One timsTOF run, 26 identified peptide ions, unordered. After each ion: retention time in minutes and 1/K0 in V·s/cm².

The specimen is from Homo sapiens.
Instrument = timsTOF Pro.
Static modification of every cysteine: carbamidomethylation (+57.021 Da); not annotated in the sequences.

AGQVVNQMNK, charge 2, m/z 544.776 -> 1/K0 0.862, RT 18.4 min
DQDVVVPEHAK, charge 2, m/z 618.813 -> 1/K0 0.926, RT 25.6 min
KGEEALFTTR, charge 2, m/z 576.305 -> 1/K0 0.897, RT 30.9 min
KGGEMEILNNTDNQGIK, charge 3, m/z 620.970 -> 1/K0 0.856, RT 42.0 min
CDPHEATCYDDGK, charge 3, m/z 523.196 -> 1/K0 0.816, RT 19.9 min
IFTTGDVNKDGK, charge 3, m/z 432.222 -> 1/K0 0.765, RT 25.6 min
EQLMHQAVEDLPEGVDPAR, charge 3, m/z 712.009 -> 1/K0 0.891, RT 58.8 min
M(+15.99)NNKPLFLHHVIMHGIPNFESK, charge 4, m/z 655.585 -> 1/K0 0.897, RT 54.5 min
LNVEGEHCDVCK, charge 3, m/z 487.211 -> 1/K0 0.805, RT 25.6 min
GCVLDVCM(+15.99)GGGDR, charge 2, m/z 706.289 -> 1/K0 0.966, RT 38.2 min
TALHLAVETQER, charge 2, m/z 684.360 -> 1/K0 0.985, RT 36.2 min
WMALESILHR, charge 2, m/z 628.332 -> 1/K0 0.962, RT 69.7 min
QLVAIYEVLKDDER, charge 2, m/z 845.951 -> 1/K0 1.157, RT 68.7 min
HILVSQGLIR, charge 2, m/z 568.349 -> 1/K0 0.921, RT 42.2 min
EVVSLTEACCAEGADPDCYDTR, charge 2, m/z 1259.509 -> 1/K0 1.271, RT 56.4 min
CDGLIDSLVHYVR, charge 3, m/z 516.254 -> 1/K0 0.851, RT 77.4 min
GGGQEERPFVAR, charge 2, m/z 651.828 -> 1/K0 0.944, RT 22.6 min
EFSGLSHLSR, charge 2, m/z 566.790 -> 1/K0 0.934, RT 35.9 min
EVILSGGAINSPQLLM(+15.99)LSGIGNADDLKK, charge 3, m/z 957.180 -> 1/K0 1.214, RT 84.2 min
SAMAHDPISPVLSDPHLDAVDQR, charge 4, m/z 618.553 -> 1/K0 0.915, RT 60.4 min
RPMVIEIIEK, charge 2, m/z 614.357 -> 1/K0 0.913, RT 51.1 min
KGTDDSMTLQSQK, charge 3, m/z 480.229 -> 1/K0 0.778, RT 19.4 min
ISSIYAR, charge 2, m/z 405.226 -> 1/K0 0.780, RT 26.5 min
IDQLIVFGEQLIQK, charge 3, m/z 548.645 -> 1/K0 0.842, RT 91.7 min
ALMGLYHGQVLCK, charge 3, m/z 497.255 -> 1/K0 0.840, RT 50.4 min
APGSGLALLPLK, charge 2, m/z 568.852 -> 1/K0 0.912, RT 69.7 min